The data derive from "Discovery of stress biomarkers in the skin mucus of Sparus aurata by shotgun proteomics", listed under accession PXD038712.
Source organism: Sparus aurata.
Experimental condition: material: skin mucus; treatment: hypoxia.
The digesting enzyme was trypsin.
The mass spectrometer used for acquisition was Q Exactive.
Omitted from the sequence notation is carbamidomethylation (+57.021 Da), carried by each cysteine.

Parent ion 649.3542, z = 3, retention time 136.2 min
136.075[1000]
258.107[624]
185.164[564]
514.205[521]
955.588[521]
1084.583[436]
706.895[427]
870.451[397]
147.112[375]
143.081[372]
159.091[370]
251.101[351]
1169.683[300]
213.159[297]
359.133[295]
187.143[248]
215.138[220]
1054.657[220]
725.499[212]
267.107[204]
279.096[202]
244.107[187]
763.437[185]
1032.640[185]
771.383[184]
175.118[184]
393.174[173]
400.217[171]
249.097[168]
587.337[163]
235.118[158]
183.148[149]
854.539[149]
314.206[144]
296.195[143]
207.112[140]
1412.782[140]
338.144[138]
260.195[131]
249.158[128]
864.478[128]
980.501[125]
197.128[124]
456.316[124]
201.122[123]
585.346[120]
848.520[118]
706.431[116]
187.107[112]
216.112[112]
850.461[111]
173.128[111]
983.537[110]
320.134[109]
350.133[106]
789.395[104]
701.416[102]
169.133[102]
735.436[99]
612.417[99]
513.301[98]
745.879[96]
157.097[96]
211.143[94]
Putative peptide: AADYLGWDVTELRPVLK - fairly confident, 90%
Modifications: none | Monoisotopic mass: 1945.0309 Da | Matched intensity: 42% | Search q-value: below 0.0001 | Source protein: Diacylglycerol kinase (DGKA, A0A671YK00) | Protein positions: 152-168 | Organism: Sparus aurata
Annotation: 136.075 is imm(Y); 258.107 is b3+; 955.588 is y8+; 706.895 is y12++; 147.112 is y1+; 143.081 is b2+; 159.091 is imm(W); 1169.683 is y10+; 359.133 is internal GWD; 1054.657 is y9+; 725.499 is y6+; 763.437 is y13++; 854.539 is y7+; 1412.782 is y12+; 260.195 is y2+; 456.316 is y4+; 585.346 is y10++; 350.133 is internal ADY; 612.417 is y5+